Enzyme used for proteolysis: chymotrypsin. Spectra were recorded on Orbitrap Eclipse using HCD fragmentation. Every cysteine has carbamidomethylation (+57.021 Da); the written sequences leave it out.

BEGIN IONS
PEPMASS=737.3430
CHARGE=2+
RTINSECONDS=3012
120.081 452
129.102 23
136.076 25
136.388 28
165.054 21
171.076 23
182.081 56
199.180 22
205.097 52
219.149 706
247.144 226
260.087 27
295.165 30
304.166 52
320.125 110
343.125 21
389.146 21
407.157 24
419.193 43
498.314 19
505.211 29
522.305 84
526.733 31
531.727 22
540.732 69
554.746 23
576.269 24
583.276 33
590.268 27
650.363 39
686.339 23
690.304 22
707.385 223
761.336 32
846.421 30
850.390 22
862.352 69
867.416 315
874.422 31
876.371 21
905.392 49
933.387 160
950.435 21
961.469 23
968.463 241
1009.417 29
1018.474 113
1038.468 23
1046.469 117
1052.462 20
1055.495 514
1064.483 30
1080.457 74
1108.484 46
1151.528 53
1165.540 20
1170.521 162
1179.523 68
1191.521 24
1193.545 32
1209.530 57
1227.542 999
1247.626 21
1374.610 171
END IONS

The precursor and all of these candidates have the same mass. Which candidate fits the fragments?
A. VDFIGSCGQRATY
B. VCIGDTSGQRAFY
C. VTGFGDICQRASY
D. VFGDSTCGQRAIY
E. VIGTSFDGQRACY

D fits best.

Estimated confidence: very strong
Matched peaks:
120.081 → imm. F
136.076 → imm. Y
182.081 → y1
205.097 → int FG
219.149 → a2
247.144 → b2
260.087 → int GDS
295.165 → y2
304.166 → b3
320.125 → int FGD
407.157 → int FGDS
419.193 → b4
522.305 → y4
554.746 → b10++
590.268 → b11++
650.363 → y5
707.385 → y6
850.390 → y7-NH3
867.416 → y7
968.463 → y8
1038.468 → y9-NH3
1055.495 → y9
1108.484 → b10
1151.528 → a11
1170.521 → y10
1179.523 → b11
1209.530 → y11-H2O
1227.542 → y11
1374.610 → y12